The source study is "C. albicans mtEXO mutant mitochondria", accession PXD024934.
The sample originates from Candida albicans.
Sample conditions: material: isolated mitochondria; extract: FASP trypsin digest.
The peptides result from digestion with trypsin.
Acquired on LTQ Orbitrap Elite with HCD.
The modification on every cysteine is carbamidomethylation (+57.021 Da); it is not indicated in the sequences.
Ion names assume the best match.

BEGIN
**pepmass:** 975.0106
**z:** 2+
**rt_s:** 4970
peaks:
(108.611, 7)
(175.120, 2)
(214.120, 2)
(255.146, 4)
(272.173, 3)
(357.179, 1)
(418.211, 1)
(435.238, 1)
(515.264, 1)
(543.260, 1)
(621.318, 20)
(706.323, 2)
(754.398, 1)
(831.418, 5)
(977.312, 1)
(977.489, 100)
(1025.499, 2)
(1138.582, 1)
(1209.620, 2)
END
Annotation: 175.120 [y1] | 831.418 [y8] | 1025.499 [y10] | 1138.582 [y11] | 1209.620 [y12] | 754.398 [y16²⁺] | 214.120 [b2]
ID: VNLN(deam)GGAIALGHPLGCTGAR
Confidence: 0.85
Could also be: anything else - 0.15
Modifications: deamidation on N4
Monoisotopic mass: 1947.9949 Da
Matched intensity: 10%
Bonds covered: 7 of 19
Precursor neutral mass: 1948.007 Da